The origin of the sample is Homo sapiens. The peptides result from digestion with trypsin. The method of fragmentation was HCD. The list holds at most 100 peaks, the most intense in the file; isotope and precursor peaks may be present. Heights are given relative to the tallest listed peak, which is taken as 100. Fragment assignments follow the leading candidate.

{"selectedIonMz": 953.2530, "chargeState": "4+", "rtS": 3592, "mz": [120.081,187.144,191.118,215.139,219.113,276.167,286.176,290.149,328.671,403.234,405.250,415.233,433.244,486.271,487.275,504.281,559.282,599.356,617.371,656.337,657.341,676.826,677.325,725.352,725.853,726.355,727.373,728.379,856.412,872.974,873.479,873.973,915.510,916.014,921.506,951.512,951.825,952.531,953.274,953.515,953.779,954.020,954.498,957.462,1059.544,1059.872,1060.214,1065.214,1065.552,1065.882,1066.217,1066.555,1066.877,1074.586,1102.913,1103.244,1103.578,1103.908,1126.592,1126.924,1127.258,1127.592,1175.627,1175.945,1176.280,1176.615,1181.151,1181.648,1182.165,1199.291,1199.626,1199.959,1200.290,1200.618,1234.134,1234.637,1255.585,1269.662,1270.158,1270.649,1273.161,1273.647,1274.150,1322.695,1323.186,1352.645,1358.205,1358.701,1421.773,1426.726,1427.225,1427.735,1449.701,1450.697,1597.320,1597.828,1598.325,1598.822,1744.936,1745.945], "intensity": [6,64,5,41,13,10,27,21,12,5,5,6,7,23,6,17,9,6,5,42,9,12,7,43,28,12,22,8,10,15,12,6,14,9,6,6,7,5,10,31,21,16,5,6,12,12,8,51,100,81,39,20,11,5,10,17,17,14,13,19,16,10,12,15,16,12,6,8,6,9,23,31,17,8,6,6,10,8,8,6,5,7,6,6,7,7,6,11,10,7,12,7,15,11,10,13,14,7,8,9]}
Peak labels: 276.17 y(2), 559.28 y(5), 656.34 y(6), 328.67 y(6)²⁺, 727.37 y(7), 856.41 y(8), 957.46 y(9), 1255.59 y(12), 1352.65 y(13), 676.83 y(13)²⁺, 1449.70 y(14), 725.35 y(14)²⁺, 1059.54 y(20)²⁺, 1273.16 y(23)²⁺, 1322.70 y(24)²⁺, 1358.21 y(25)²⁺, 1426.73 y(26)²⁺, 1597.32 y(29)²⁺, 1065.21 y(29)³⁺, 1102.91 y(30)³⁺, 1126.59 y(31)³⁺, 1175.63 y(32)³⁺, 1199.29 y(33)³⁺, 215.14 b(2), 286.18 b(3), 433.24 b(4), 504.28 b(5), 617.37 b(6), 1181.15 b(21)²⁺, 415.23 b(4)-H2O, 486.27 b(5)-H2O, 599.36 b(6)-H2O, 187.14 a(2), 405.25 a(4), 191.12 AF-CO internal, 219.11 AF internal, 290.15 AFA internal, 403.23 LAFA internal, 120.08 imm F, 487.28 b(5)-H2O 13C, 657.34 y(6) 13C, 677.33 y(13)²⁺ 13C, 725.85 y(14)²⁺ 13C, 726.36 y(14)²⁺ 13C2, 728.38 y(7) 13C, 1065.55 y(29)³⁺ 13C, 1065.88 y(29)³⁺ 13C2, 1066.22 y(29)³⁺ 13C3, 1103.24 y(30)³⁺ 13C, 1103.58 y(30)³⁺ 13C2, 1103.91 y(30)³⁺ 13C3, 1126.92 y(31)³⁺ 13C, 1127.26 y(31)³⁺ 13C2, 1127.59 y(31)³⁺ 13C3, 1181.65 b(21)²⁺ 13C, 1199.63 y(33)³⁺ 13C, 1199.96 y(33)³⁺ 13C2, 1200.29 y(33)³⁺ 13C3, 1323.19 y(24)²⁺ 13C, 1358.70 y(25)²⁺ 13C, 1427.23 y(26)²⁺ 13C, 1427.74 y(26)²⁺ 13C2, 1450.70 y(14) 13C, 1597.83 y(29)²⁺ 13C, 1598.33 y(29)²⁺ 13C2, 1598.82 y(29)²⁺ 13C3
Assignment: TLAFAIPMIHAVLQWQKRNAAPPPSNTEAPPGETR (confident, 99%)
Chemical formula: C171H269N49O48S; Mass error: -0.2 ppm; Share of listed intensity explained: 76%; Protein's organism: Homo sapiens